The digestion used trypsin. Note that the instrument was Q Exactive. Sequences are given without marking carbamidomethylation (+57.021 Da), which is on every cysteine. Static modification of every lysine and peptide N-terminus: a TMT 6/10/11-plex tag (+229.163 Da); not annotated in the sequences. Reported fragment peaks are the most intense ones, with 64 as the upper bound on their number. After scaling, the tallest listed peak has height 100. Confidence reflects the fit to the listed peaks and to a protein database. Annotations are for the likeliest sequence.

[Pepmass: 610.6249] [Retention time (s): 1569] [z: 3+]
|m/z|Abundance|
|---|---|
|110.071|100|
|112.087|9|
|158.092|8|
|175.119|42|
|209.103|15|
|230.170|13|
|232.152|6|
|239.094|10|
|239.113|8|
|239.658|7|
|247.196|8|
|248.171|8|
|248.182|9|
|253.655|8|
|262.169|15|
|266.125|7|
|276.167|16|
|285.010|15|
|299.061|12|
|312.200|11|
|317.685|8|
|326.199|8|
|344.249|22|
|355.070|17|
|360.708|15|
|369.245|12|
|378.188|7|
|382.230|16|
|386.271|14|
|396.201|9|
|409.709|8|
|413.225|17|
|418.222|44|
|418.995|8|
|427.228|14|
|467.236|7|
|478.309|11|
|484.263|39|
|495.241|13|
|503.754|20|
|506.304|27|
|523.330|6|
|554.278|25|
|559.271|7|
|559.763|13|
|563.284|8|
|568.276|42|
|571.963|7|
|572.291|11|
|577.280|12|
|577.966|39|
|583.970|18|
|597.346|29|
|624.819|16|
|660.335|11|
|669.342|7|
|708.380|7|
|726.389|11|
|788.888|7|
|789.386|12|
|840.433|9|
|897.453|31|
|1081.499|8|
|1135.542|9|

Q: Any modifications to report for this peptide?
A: Yes, the peptide has phosphorylation on S4.

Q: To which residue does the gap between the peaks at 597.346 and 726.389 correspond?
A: Difference 129.043, in line with glutamate (E) (residue mass 129.043).

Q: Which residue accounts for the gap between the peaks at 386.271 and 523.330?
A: A gap of 137.059 fits histidine (H), residue mass 137.059.

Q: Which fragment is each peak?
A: 175.119 -> y1 +R, 276.167 -> y2 +T, 413.225 -> y3 +H, 484.263 -> y4 +A, 597.346 -> y5 +I, 726.389 -> y6 +E, 840.433 -> y7 +N, 897.453 -> y8 +G, 386.271 -> b1 +R, 523.330 -> b2 +H, 262.169 -> b2^2+, 326.199 -> b3^2+ +Q, 158.092 -> y1-NH3, 396.201 -> y3-NH3, 467.236 -> y4-NH3, 708.380 -> y6-H2O, 1081.499 -> y10-H3PO4, 506.304 -> b2-NH3, 253.655 -> b2-NH3^2+, 317.685 -> b3-NH3^2+, 360.708 -> b4-H3PO4^2+, 418.222 -> b5-H3PO4^2+, 503.754 -> b7-H3PO4^2+, 1135.542 -> b8-H3PO4, 568.276 -> b8-H3PO4^2+, 624.819 -> b9-H3PO4^2+, 660.335 -> b10-H3PO4^2+, 577.966 -> precursor-H3PO4^3+, 209.103 -> int(AH), 239.113 -> int(HT), 266.125 -> int(HQ), 110.071 -> immonium H, 112.087 -> immonium R-NH3, 230.170 -> whole tag

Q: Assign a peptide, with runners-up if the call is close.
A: RHQS[Phospho]DGNEIAHTR
Assignment confidence: very strong, 99%
Other possibilities: none

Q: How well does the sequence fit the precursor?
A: m/z (calc) = 610.6250; error = -0.2 ppm.